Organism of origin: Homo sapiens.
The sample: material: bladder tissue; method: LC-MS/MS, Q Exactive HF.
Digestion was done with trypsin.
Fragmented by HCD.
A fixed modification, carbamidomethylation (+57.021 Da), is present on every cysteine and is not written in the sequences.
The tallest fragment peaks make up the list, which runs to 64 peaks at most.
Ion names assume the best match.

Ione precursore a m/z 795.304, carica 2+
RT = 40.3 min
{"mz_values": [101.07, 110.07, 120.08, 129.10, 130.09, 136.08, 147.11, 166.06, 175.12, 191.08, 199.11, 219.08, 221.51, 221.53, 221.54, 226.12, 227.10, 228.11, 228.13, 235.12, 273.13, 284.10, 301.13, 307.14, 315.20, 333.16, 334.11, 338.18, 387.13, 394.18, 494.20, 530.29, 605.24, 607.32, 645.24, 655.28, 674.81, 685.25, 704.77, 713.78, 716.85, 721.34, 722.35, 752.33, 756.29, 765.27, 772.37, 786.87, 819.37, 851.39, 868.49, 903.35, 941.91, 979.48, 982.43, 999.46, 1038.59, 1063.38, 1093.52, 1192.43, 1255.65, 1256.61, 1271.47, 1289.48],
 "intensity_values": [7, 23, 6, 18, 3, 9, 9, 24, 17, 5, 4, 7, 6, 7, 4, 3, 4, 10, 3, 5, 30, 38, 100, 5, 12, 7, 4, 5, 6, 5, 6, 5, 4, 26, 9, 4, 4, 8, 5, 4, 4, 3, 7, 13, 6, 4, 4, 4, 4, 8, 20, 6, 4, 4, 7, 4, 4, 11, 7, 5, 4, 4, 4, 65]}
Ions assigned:
- 147.11: y(1) +K
- 307.14: y(2) +C
- 394.18: y(3) +S
- 685.25: y(5) +CM
- 756.29: y(6) +A
- 903.35: y(7) +F
- 1063.38: y(8) +C
- 1192.43: y(9) +E
- 1289.48: y(10) +P
- 645.24: y(10)++
- 713.78: y(11)++ +H
- 301.13: b(2) +YH
- 129.10: y(1)-H2O
- 130.09: y(1)-NH3
- 1271.47: y(10)-H2O
- 704.77: y(11)-H2O++
- 273.13: a(2)
- 191.08: int. MS-CO
- 199.11: int. PE-CO
- 219.08: int. MS
- 227.10: int. PE
- 235.12: int. HP
- 387.13: int. PEC
- 605.24: int. PECFA
- 765.27: int. PECFAC
- 110.07: Imm-H
- 120.08: Imm-F
- 136.08: Imm-Y
Candidate: YHPECFACMSCK [99%]
PTMs: only the fixed ones; Molecular formula: C66H96N18O20S4; Explained intensity: 55%; Bonds covered: 10 of 11; Source protein: LIM domain kinase 2 (LIMK2, P53671); Organism: Homo sapiens; Order not fixed by the main ion series: C8-M9